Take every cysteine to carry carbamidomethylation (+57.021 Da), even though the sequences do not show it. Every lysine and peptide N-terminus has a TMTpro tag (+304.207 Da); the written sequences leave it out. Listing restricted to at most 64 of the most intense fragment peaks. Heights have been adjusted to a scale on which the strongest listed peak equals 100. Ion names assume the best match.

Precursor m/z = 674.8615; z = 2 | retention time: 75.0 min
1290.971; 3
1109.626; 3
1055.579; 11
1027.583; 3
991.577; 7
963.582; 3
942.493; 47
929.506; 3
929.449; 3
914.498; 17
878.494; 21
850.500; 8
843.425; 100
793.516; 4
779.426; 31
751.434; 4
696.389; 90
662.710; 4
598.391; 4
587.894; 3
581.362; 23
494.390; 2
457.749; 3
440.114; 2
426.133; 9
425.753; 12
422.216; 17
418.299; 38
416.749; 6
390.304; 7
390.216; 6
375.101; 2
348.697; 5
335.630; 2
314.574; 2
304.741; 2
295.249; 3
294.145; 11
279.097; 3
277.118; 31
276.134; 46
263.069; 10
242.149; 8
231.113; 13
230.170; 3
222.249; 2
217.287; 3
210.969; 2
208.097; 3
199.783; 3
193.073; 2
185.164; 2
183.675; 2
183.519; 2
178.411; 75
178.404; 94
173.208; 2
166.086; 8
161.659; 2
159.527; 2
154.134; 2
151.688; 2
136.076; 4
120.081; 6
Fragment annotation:
m/z 166.086: y1+ +F
m/z 294.145: y2+ +Q
m/z 418.299: b1+ +L
m/z 581.362: b2+ +Y
m/z 696.389: b3+ +D
m/z 843.425: b4+ +M(+15.99)
m/z 942.493: b5+ +V
m/z 1055.579: b6+ +L
m/z 276.134: y2-H2O+
m/z 277.118: y2-NH3+
m/z 779.426: b4-CH4SO+
m/z 878.494: b5-CH4SO+
m/z 991.577: b6-CH4SO+
m/z 390.304: a1+
m/z 914.498: a5+
m/z 1027.583: a6+
m/z 242.149: int LQ
m/z 263.069: int DM(+15.99)
m/z 279.097: int YD
m/z 426.133: int YDM(+15.99)
m/z 120.081: Imm-F
m/z 136.076: Imm-Y
Assignment: LYDM(+15.99)VLQF (confidence 99%)
PTMs: oxidation on M4 | Formula: C57[13C]7H98N10[15N]2O17S | Calculated monoisotopic mass: 1347.7069 Da | Precursor mass error: +1.1 ppm | Bond coverage: 7 of 7 | From protein: Negative elongation factor B (NELFB, Q8WX92) | Termini: one end was not made by the enzyme | Residues whose order the peaks leave open: none

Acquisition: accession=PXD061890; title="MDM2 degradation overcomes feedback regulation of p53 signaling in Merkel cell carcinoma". Derived from Homo sapiens. The proteins had been digested by trypsin. Spectra were acquired by HCD fragmentation; the instrument was Orbitrap Fusion Lumos.